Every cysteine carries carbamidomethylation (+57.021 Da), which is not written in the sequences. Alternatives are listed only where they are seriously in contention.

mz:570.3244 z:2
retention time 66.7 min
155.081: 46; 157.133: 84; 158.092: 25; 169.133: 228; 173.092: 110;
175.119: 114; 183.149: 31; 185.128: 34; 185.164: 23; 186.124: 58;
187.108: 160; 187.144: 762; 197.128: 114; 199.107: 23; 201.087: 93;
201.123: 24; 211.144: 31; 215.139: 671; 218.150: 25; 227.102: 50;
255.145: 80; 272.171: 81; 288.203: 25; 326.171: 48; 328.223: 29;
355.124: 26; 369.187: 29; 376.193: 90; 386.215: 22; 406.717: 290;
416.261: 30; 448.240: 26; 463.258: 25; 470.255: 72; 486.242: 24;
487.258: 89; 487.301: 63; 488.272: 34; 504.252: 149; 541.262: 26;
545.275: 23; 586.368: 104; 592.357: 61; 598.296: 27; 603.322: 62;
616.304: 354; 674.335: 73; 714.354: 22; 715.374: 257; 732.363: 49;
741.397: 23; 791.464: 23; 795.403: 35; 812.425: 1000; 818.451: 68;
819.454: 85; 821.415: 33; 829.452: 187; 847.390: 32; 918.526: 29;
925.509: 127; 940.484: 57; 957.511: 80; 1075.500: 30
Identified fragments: 175.119 y1+ | 272.171 y2+ | 386.215 y3+ | 487.258 y4+ | 616.304 y5+ | 715.374 y6+ | 812.425 y7+ | 406.717 y7++ | 925.509 y8+ | 463.258 y8++ | 215.139 b2+ | 328.223 b3+ | 158.092 y1-NH3+ | 255.145 y2-NH3+ | 369.187 y3-NH3+ | 598.296 y5-H2O+ | 795.403 y7-NH3+ | 197.128 b2-H2O+ | 187.144 a2+ | 183.149 LP-CO internal | 211.144 LP internal | 326.171 PVE internal | 541.262 PVETN internal
Assignment: TLLPVETNPR
P(correct): 99%
Mods: none
Chemical formula: C50H86N14O16
Monoisotopic mass: 1138.6346 Da
Bond coverage: 8 of 9
Protein: Sporulation related protein (SPO2925, Q5LPC3)
Residues: 336-345
Measured neutral mass: 1138.634 Da
Likely interfering peptide: AEIGKMDLDEVQSNR/3 at m/z 568.95, with 201.087 b2+ | 376.193 y3+ | 504.252 y4+ | 603.322 y5+ | 732.363 y6+ | 847.390 y7+ | 1075.500 y9+

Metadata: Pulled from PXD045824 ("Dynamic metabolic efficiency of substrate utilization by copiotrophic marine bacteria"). The study covers Alteromonas macleodii and Ruegeria pomeroyi DSS-3. Recorded for this sample: strain: DSS-3; material: cells; medium: glucose + acetate. Cleaved with trypsin. Mass spectrometer used: Orbitrap Fusion.